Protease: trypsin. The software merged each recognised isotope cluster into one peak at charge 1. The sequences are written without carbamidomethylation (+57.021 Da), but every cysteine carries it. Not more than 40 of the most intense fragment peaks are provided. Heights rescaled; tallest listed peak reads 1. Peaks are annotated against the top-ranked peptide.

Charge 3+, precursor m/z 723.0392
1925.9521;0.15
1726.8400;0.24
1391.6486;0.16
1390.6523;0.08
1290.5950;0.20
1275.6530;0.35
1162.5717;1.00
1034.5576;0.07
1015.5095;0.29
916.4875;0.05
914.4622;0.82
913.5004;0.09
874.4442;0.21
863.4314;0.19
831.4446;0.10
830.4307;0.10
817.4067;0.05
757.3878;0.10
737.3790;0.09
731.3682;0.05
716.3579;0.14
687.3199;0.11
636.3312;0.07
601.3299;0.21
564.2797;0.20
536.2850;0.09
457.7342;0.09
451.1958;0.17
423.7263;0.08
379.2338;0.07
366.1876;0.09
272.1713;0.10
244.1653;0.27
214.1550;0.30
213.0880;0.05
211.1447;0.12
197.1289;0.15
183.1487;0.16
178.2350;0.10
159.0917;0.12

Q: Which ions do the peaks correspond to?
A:
| m/z | ion |
|---|---|
| 272.1713 | y2 |
| 601.3299 | y5 |
| 716.3579 | y6 |
| 817.4067 | y7 |
| 914.4622 | y8 |
| 457.7342 | y8 2+ |
| 1015.5095 | y9 |
| 1162.5717 | y10 |
| 1275.6530 | y11 |
| 757.3878 | y13 2+ |
| 863.4314 | y15 2+ |
| 1925.9521 | y17 |
| 636.3312 | b6-H2O |
| 737.3790 | b7-H2O |
| 874.4442 | b8-H2O |
| 214.1550 | a2 |
| 183.1487 | internal-LP-CO |
| 211.1447 | internal-LP |
| 213.0880 | internal-PD |
| 451.1958 | internal-PDTH |
| 564.2797 | internal-PDTHI |

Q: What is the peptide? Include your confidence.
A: QISLPDTHIFTPTDSEIPR (confidence 99%)

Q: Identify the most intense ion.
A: m/z 1162.5717 corresponds to y10, i.e. the last 10 residues (FTPTDSEIPR), charge 1+.

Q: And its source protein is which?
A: Uncharacterized protein LOC113504835 isoform X1 (LOC113504835, A0A7E5WR35, Trichoplusia ni), residues 601 to 619.

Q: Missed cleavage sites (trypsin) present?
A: No missed cleavages.